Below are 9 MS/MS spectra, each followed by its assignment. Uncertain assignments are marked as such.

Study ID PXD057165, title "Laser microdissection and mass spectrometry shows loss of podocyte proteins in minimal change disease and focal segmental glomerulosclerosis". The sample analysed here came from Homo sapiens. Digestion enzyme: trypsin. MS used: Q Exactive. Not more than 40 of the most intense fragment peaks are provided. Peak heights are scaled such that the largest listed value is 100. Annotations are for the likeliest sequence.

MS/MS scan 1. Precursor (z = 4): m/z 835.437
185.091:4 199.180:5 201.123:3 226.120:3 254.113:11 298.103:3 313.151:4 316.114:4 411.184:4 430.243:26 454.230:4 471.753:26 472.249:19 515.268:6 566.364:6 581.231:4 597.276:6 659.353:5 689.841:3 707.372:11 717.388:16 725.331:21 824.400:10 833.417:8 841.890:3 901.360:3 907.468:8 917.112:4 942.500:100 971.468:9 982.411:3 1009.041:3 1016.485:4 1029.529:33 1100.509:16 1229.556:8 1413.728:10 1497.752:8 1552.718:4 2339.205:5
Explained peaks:
* 430.243 = y4
* 717.388 = y7 +SSL
* 942.500 = y9 +PQ
* 471.753 = y9^2+
* 1029.529 = y10 +S
* 515.268 = y10^2+
* 1413.728 = y14
* 707.372 = y14^2+
* 1497.752 = b14
* 833.417 = b16^2+ +PA
* 199.180 = a2
* 185.091 = internal PS
* 201.123 = internal SL
* 226.120 = internal PQ
* 313.151 = internal SPQ
Peptide matches:
1) LLQEALEAEERGGTPAFLPSSLSPQSSLPASR (low)

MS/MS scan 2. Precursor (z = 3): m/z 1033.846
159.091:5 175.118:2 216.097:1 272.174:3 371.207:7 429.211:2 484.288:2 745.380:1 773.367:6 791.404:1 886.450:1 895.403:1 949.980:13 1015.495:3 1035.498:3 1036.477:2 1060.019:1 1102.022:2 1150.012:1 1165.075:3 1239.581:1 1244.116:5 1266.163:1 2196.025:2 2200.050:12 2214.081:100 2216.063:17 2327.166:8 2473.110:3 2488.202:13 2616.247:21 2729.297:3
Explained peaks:
* 175.118 = y1 +R
* 745.380 = y13^2+
* 949.980 = y18^2+
* 1015.495 = y19^2+ +M
* 2214.081 = y21 +PS
* 2327.166 = y22 +L
* 1244.116 = y23^2+ +C[Carbamidomethyl]
* 2616.247 = y24 +E
* 2729.297 = y25 +I
* 371.207 = b3 +AIW
* 484.288 = b4 +I
* 773.367 = b6 +EC[Carbamidomethyl]
* 886.450 = b7 +L
* 216.097 = internal SQ
* 429.211 = internal WIE
* 159.091 = imm(W)
Peptide matches:
1) AIWIEC[Carbamidomethyl]LPSMPSPAGSQELSSRGEEIVR (fairly high)
Modified residues: carbamidomethylation on C6; Protein: Zinc finger protein 185 (ZNF185, O15231); Position in protein: 257-284; Organism: Homo sapiens

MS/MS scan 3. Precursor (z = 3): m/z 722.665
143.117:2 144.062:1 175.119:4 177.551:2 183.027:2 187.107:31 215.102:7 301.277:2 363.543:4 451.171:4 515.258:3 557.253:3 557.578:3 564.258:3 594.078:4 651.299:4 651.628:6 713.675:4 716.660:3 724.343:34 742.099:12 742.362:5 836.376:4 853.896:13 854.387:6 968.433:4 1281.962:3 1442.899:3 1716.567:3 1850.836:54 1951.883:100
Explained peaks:
* 175.119 = y1 +R
* 564.258 = y10^2+
* 853.896 = y16^2+
* 1850.836 = y18 +GS
* 1951.883 = y19 +T
* 651.299 = y19^3+
* 215.102 = b2 +DV
* 557.253 = b6
* 187.107 = a2
* 716.660 = p-H2O^3+
* 651.628 = y19^3+ 13C
Peptide matches:
1) DVTGSPRPGGDGEGDTNHIER (fairly high)
Modified residues: none; Protein: Inter-alpha-trypsin inhibitor heavy chain H5 (ITIH5, Q86UX2); Position in protein: 555-575; Organism: Homo sapiens

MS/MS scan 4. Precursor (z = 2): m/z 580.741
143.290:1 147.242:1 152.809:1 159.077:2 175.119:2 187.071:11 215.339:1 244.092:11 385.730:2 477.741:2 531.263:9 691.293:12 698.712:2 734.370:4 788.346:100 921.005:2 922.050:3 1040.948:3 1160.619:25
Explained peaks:
* 175.119 = y1 +R
* 531.263 = y7
* 691.293 = y8 +C[Carbamidomethyl]
* 788.346 = y9 +P
* 187.071 = b2 +GE
* 244.092 = b3 +G
* 159.077 = a2
Peptide matches:
1) GEGEPC[Carbamidomethyl]GGGGAGR (high)
Modified residues: carbamidomethylation on C6; Protein: Insulin-like growth factor-binding protein 7 (IGFBP7, Q16270); Position in protein: 66-78; Organism: Homo sapiens

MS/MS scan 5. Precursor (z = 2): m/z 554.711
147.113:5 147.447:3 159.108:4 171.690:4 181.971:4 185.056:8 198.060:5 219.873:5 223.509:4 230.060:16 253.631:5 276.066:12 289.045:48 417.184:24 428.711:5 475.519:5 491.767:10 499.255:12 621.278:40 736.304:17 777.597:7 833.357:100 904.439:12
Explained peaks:
* 621.278 = y5
* 736.304 = y6 +D
* 833.357 = y7 +P
* 417.184 = y7^2+
* 276.066 = b2 +C[Carbamidomethyl]D
Peptide matches:
1) C[Carbamidomethyl]DPDTGQC[Carbamidomethyl]R (fairly high)
Modified residues: carbamidomethylation on C1 and carbamidomethylation on C8; Protein: Laminin subunit alpha-5 (LAMA5, O15230); Position in protein: 553-561; Organism: Homo sapiens

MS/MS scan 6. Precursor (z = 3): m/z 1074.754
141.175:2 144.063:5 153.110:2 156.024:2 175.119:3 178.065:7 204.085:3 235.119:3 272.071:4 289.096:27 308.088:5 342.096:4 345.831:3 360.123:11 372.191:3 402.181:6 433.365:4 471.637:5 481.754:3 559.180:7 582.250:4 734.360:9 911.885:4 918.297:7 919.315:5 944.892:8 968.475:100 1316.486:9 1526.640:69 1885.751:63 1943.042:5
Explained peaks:
* 175.119 = y1 +R
* 734.360 = y6
* 968.475 = y8 +PH
* 1526.640 = y13
* 1885.751 = y16 +PM[Oxidation]D
* 289.096 = b2 +C[Carbamidomethyl]Q
* 402.181 = b3 +L
* 272.071 = b2-NH3
* 235.119 = internal PH
* 360.123 = internal DPM[Oxidation]
* 559.180 = internal PDAC[Carbamidomethyl]D
Peptide matches:
1) C[Carbamidomethyl]QLC[Carbamidomethyl]EC[Carbamidomethyl]SGNIDPM[Oxidation]DPDAC[Carbamidomethyl]DPHTGQC[Carbamidomethyl]LR (fairly high)
Modified residues: carbamidomethylation on C1, carbamidomethylation on C4, carbamidomethylation on C6, oxidation on M13, carbamidomethylation on C18 and carbamidomethylation on C25; Protein: Laminin subunit beta-2 (LAMB2, P55268); Position in protein: 983-1009; Organism: Homo sapiens

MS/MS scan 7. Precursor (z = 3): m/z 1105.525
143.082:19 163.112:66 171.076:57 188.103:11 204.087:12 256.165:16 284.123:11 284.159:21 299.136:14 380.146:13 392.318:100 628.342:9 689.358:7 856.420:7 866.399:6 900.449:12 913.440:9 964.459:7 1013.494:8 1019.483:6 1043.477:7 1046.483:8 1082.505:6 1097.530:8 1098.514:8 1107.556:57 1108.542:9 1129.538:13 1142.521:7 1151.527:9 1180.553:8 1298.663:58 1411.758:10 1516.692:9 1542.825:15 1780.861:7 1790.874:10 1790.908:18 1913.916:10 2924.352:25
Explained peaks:
* 856.420 = y6
* 913.440 = y7 +G
* 1129.538 = y9 +SE
* 1516.692 = y12 +INC[Carbamidomethyl]
* 866.399 = y14^2+ +SQ
* 1013.494 = b17^2+
* 1780.861 = b15-H2O
Peptide matches:
1) LRPHFLSVC[Carbamidomethyl]NPDFSQINC[Carbamidomethyl]SEGYIQNYR (low)

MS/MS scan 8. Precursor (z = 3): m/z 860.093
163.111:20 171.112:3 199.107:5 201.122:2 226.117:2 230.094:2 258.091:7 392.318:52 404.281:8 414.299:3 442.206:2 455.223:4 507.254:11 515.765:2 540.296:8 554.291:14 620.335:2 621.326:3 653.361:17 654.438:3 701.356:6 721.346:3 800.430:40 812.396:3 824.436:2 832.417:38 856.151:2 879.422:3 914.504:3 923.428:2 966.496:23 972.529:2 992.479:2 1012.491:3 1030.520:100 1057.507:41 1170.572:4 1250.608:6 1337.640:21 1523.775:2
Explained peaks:
* 507.254 = y4
* 620.335 = y5 +I
* 832.417 = y7 +PD
* 1030.520 = y9 +PT
* 515.765 = y9^2+
* 1250.608 = y11 +GY
* 1337.640 = y12 +S
* 554.291 = b7
* 653.361 = b8 +V
* 800.430 = b9 +F
* 1057.507 = b11 +PC[Carbamidomethyl]
* 171.112 = internal AV
* 199.107 = internal PT
* 201.122 = internal IS
* 226.117 = internal PAG
* 230.094 = internal PC[Carbamidomethyl]-CO
* 258.091 = internal PC[Carbamidomethyl]
* 455.223 = internal PAGSAA
Peptide matches:
1) VPAGSAAVFPC[Carbamidomethyl]IASGYPTPDISWSK (fairly high)
Modified residues: carbamidomethylation on C11; Protein: Basement membrane-specific heparan sulfate proteoglycan core protein (HSPG2, P98160); Position in protein: 3586-3610; Organism: Homo sapiens

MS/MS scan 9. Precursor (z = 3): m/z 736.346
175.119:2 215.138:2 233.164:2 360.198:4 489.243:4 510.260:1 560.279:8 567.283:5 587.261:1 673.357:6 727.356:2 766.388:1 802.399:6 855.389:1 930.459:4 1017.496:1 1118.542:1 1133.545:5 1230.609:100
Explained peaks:
* 175.119 = y1 +R
* 360.198 = y3 +GQ
* 489.243 = y4 +E
* 560.279 = y5 +A
* 673.357 = y6 +L
* 802.399 = y7 +E
* 930.459 = y8 +Q
* 1017.496 = y9 +S
* 1118.542 = y10 +T
* 510.260 = b5-NH3
* 855.389 = b8-H2O
Peptide matches:
1) QPTVTSVC[Carbamidomethyl]SETSQELAEGQR (fairly high)
Modified residues: carbamidomethylation on C8; Protein: PDZ and LIM domain protein 5 (PDLIM5, Q96HC4); Position in protein: 206-225; Organism: Homo sapiens